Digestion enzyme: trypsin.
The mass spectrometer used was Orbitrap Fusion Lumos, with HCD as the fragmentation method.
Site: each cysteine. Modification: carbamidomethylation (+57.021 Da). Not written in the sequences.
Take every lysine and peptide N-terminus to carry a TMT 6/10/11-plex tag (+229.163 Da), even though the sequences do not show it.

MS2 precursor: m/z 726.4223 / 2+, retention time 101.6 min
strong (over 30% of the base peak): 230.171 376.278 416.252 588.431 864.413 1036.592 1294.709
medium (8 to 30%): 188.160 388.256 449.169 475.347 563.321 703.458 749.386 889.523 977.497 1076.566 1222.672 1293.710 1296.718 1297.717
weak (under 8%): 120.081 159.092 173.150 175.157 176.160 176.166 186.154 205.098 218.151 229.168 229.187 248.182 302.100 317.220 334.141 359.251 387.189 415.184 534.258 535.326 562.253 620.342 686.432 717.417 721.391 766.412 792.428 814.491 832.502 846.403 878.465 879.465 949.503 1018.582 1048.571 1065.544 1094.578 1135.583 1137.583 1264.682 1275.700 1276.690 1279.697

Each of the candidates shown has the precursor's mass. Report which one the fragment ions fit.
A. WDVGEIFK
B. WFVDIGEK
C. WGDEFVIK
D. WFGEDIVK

Result: D, WFGEDIVK. Number of matched b and y ions: 4 for A, 6 for B, 6 for C and 14 for D.

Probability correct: 0.99
Explained peaks: 120.081: immonium F, 159.092: immonium W, 205.098: FG internal, 230.171: intact tag, 302.100: GED internal, 334.141: FGE internal, 359.251: y_1-NH3+, 376.278: y_1+, 388.256: a_1+, 415.184: GEDI internal, 416.252: b_1+, 449.169: FGED internal, 475.347: y_2+, 535.326: a_2+, 563.321: b_2+, 588.431: y_3+, 620.342: b_3+, 686.432: y_4-NH3+, 703.458: y_4+, 717.417: precursor-H2O++, 721.391: a_4+, 749.386: b_4+, 814.491: y_5-H2O+, 832.502: y_5+, 846.403: b_5-H2O+, 864.413: b_5+, 889.523: y_6+, 949.503: a_6+, 977.497: b_6+, 1018.582: y_7-H2O+, 1036.592: y_7+, 1048.571: a_7+, 1076.566: b_7+